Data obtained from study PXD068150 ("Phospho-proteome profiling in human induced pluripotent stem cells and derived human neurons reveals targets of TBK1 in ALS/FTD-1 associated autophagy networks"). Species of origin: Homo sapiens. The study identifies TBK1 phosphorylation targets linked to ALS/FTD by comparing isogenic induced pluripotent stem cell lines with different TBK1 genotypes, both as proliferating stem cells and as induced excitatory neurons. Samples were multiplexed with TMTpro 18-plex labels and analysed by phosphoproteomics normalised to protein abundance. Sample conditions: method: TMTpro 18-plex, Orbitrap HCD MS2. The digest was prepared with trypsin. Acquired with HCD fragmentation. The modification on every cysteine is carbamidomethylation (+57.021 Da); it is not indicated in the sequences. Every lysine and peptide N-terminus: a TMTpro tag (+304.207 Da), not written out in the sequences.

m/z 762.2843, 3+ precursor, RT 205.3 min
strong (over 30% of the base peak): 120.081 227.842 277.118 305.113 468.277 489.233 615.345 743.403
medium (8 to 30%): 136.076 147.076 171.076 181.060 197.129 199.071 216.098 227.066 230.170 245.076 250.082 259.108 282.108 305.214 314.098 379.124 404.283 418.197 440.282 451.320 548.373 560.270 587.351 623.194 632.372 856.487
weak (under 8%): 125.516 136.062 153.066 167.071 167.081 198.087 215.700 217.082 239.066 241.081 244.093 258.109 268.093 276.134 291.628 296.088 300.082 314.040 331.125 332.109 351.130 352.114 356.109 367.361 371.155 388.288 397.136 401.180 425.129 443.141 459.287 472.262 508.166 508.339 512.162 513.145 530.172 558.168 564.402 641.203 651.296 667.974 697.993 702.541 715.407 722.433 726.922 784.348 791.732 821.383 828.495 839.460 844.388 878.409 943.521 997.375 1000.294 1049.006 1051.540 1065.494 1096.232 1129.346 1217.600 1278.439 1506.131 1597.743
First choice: YFQISQDEDES[Phospho]ES[Phospho]ED
Certainty: strong, 85%
Calculated mass: 2283.8306 Da
Share of listed intensity explained: 34%
Cleavages seen: 5 of 14
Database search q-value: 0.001
Species: Homo sapiens
Order taken from the database: Q6-D15
Annotation: 120.081 immonium F; 136.076 immonium Y; 245.076 y2-H2O; 305.214 cleaved tag; 331.125 internal SQD; 332.109 y3-H3PO4; 440.282 a1; 468.277 b1; 587.351 a2; 615.345 b2; 715.407 a3; 743.403 b3; 828.495 a4; 839.460 b4-NH3; 856.487 b4; 943.521 b5